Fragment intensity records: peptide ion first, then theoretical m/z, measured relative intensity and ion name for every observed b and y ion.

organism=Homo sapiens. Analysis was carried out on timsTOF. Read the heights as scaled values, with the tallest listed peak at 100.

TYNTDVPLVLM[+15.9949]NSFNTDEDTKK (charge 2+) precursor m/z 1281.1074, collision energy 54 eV
595.236|84 [b5] 620.325|100 [y5] 694.304|51 [b6]
904.441|83 [b8] 1464.704|62 [b13] 1558.705|72 [y13]

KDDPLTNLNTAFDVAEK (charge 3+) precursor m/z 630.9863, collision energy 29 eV
347.193|35 [y3] 359.156|37 [b3] 390.200|69 [y7²⁺]
446.261|65 [y4] 449.237|39 [b8²⁺] 456.209|54 [b4]
506.259|100 [b9²⁺] 554.288|39 [y10²⁺] 556.783|51 [b10²⁺]
561.288|30 [y5] 569.293|43 [b5] 611.309|38 [y11²⁺]
670.341|56 [b6] 708.356|68 [y6] 779.393|18 [y7]
784.384|26 [b7] 880.441|53 [y8] 897.468|23 [b8]
994.484|32 [y9] 1011.511|16 [b9] 1183.595|32 [b11]
1221.611|37 [y11]

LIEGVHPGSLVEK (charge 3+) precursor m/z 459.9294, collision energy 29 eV
276.155|23 [y2] 365.211|45 [y7²⁺] 375.224|69 [y3]
413.239|21 [b4] 433.740|30 [y8²⁺] 511.785|49 [y10²⁺]
512.308|24 [b5] 575.340|46 [y5] 576.306|54 [y11²⁺]
632.361|63 [y6] 632.848|37 [y12²⁺] 649.367|16 [b6]
729.414|100 [y7] 803.441|11 [b8] 866.473|19 [y8]
890.473|18 [b9] 965.541|9 [y9] 1022.563|29 [y10]
1151.605|19 [y11]

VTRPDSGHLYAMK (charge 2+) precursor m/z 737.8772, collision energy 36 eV
278.153|48 [y2] 349.190|67 [y3] 357.224|59 [b3]
512.254|100 [y4] 569.304|28 [b5] 625.338|34 [y5]
713.358|58 [b7] 850.417|59 [b8] 906.450|49 [y8]
963.501|36 [b9] 1118.530|59 [y10] 1126.564|31 [b10]
1197.601|33 [b11]

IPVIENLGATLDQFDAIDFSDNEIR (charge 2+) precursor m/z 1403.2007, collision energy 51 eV
552.339|77 [b5] 733.348|73 [y6] 779.466|100 [b7]
995.443|73 [y8] 1364.742|43 [b13] 1684.745|46 [y14]

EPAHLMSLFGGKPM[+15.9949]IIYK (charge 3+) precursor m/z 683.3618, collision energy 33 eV
310.176|47 [y2] 435.199|72 [b4] 483.278|84 [y8²⁺]
511.789|67 [y9²⁺] 513.758|80 [b9²⁺] 548.283|44 [b5]
585.323|48 [y10²⁺] 679.323|25 [b6] 683.353|100 [b13²⁺]
683.380|57 [y5] 750.901|50 [y13²⁺] 766.355|25 [b7]
780.432|47 [y6] 807.443|47 [y14²⁺] 875.973|30 [y15²⁺]
879.439|39 [b8] 911.491|59 [y16²⁺] 951.486|35 [b17²⁺]
1022.570|20 [y9] 1500.795|16 [y13]

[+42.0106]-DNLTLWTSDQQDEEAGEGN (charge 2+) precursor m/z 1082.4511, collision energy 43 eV
272.088|49 [b2] 376.146|100 [y4] 385.172|77 [b3]
447.183|82 [y5] 486.219|52 [b4] 576.226|36 [y6]
599.304|30 [b5] 785.383|30 [b6] 886.430|54 [b7]
948.354|41 [y9] 1076.413|54 [y10] 1344.607|48 [b11]
1565.599|35 [y14]

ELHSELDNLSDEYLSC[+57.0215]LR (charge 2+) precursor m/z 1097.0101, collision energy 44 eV
380.193|74 [b3] 448.234|92 [y3] 596.267|95 [b5]
709.352|29 [b6] 824.378|100 [b7] 1138.537|46 [b10]
1142.515|55 [y9] 1255.599|54 [y10]

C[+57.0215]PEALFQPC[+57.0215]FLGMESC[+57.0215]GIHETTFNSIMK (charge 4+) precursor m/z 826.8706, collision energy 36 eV
258.091|39 [b2] 387.133|28 [b3] 458.170|67 [b4]
571.254|56 [b5] 718.323|46 [b6] 846.381|100 [b7]
971.429|22 [y17²⁺] 1680.722|36 [b14]

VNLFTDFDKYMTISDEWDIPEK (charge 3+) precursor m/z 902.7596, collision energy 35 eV
327.203|43 [b3] 373.208|82 [y3] 474.271|19 [b4]
486.292|100 [y4] 540.772|73 [b9²⁺] 559.754|51 [y9²⁺]
575.319|30 [b5] 601.319|56 [y5] 616.296|59 [y10²⁺]
622.303|83 [b10²⁺] 666.820|82 [y11²⁺] 690.346|79 [b6]
738.347|68 [b12²⁺] 787.398|53 [y6] 837.414|28 [b7]
838.405|48 [b14²⁺] 877.919|81 [y14²⁺] 916.441|35 [y7]
952.441|31 [b8] 960.440|69 [b16²⁺] 1008.967|34 [y16²⁺]
1031.468|71 [y8] 1053.480|14 [b17²⁺] 1066.480|51 [y17²⁺]
1110.993|61 [b18²⁺] 1117.004|76 [y18²⁺] 1118.500|45 [y9]
1167.535|36 [b19²⁺] 1190.538|42 [y19²⁺] 1231.584|45 [y10]
1243.599|24 [b10] 1247.080|55 [y20²⁺] 1332.632|41 [y11]
1374.640|59 [b11] 1475.688|73 [b12]

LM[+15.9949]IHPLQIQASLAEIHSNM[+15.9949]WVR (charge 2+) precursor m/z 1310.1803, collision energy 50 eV
721.345|43 [y5] 962.549|87 [b8] 1090.608|55 [b9]
1248.677|42 [b11] 1432.798|100 [b13]